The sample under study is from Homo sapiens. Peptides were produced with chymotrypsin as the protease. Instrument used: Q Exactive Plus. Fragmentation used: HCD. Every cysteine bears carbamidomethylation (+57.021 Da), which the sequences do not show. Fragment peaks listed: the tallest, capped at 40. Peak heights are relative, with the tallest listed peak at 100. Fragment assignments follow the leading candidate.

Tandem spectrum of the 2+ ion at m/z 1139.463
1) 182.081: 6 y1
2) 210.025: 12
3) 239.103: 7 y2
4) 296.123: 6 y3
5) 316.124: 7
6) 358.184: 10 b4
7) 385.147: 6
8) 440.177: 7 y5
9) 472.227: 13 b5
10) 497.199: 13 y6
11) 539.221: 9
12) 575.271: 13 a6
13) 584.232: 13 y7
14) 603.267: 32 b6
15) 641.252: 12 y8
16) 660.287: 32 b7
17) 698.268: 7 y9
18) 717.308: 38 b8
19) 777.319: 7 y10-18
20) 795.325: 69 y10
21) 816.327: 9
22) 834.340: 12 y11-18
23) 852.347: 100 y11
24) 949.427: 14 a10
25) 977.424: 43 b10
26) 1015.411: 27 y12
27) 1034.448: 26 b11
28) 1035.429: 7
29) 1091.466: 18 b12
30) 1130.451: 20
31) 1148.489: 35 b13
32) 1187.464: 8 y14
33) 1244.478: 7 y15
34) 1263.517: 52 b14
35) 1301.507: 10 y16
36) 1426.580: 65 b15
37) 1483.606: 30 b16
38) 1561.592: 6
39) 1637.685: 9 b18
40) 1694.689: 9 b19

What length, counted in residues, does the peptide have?
Number of residues: 26.

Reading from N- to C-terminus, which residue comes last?
Y, tyrosine.

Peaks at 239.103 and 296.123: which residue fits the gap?
Observed difference: 57.020. Matching residue: glycine (G). Residue mass: 57.021.

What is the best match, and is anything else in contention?
GGSRNMGGPYGGGN(+0.98)YGPGGSGGSGGY
Certainty: almost certain

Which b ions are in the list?
b4, b5, b6, b7, b8, b10, b11, b12, b13, b14, b15, b16, b18 and b19.

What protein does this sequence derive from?
Heterogeneous nuclear ribonucleoproteins A2/B1 (HNRNPA2B1, P22626), residues 322 to 347.

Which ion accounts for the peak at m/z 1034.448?
Peak at m/z 1034.448, assigned b11: the first 11 residues (GGSRNMGGPYG), charge 1+.